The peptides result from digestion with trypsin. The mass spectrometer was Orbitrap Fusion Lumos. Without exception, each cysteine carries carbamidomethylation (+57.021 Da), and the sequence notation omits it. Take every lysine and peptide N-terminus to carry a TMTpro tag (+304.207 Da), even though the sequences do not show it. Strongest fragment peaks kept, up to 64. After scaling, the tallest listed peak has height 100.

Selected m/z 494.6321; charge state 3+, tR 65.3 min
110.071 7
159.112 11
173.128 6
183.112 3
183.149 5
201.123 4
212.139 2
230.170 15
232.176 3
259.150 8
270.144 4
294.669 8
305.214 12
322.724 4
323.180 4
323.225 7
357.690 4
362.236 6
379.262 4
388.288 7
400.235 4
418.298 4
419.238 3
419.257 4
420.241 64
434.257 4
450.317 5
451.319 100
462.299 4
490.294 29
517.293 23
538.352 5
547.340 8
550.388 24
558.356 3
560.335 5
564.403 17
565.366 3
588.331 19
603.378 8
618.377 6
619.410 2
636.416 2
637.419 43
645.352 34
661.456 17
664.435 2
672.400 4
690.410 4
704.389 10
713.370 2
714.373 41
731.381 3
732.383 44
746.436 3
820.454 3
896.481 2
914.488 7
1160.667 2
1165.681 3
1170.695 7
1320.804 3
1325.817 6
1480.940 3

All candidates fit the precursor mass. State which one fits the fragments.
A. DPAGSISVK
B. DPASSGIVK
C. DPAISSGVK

A: DPAGSISVK.

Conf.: 99%
Fragment ions: y1 +K 451.319; y2 +V 550.388; y3 +S 637.419; b1 +D 420.241; b2 +P 517.293; b3 +A 588.331; b4 +G 645.352; b5 +S 732.383; y3-H2O 619.410; b5-H2O 714.373; b7-H2O 914.488; a3 560.335; a5 704.389; int(SI-CO) 173.128; int(SI-H2O) 183.112; int(SI) 201.123; intact tag 305.214